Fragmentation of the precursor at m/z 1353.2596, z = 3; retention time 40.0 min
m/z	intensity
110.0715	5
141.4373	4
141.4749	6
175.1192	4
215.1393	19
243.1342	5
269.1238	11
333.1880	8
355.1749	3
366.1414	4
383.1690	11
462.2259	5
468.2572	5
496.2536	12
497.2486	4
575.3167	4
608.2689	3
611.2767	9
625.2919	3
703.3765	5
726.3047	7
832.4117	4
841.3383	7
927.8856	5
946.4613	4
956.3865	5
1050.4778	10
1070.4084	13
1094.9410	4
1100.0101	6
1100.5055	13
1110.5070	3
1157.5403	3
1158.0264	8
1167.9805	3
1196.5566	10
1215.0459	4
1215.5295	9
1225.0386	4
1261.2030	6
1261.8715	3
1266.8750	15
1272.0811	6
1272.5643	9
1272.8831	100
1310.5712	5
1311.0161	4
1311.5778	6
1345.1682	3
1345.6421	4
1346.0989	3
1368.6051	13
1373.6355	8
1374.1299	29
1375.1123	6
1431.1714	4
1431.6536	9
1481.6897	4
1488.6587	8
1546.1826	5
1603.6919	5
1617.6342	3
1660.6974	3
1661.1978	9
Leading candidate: EIPGNNIDDDNN[Deamidated]GFIDDVHGYNFLGDSYNEQLESAR, 75%; alternatively EIPGNNIDDDN[Deamidated]NGFIDDVHGYNFLGDSYNEQLESAR, 10%; alternatively EIPGNNIDDDNNGFIDDVHGYN[Deamidated]FLGDSYNEQLESAR, 5%
Species: Cellulophaga lytica | Neutral mass: 4056.757 Da
Annotation under the best match:
mz,ion
175.1192,y1
333.1880,y3
462.2259,y4
575.3167,y5
703.3765,y6
832.4117,y7
946.4613,y8
1196.5566,y10
1311.5778,y11
1368.6051,y12
1481.6897,y13
1050.4778,y18^2
1100.0101,y19^2
1157.5403,y20^2
1215.0459,y21^2
1373.6355,y24^2
1660.6974,y29^2
243.1342,b2
625.2919,b6
608.2689,b6-17
215.1393,a2
269.1238,PGN internal
383.1690,PGNN internal
496.2536,PGNNI internal
611.2767,PGNNID internal
110.0715,imm H
1100.5055,y19^2 isotope
1661.1978,y29^2 isotope

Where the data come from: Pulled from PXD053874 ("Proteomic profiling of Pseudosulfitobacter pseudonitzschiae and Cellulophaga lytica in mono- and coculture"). Species listed for the study: Cellulophaga lytica and Pseudosulfitobacter pseudonitzschiae. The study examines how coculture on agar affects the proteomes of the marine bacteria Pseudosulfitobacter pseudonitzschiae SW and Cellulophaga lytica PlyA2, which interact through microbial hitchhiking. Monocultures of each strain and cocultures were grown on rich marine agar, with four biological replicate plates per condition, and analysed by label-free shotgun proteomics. For digestion, trypsin was used. Fragmentation: HCD; instrument: Orbitrap Exploris 480.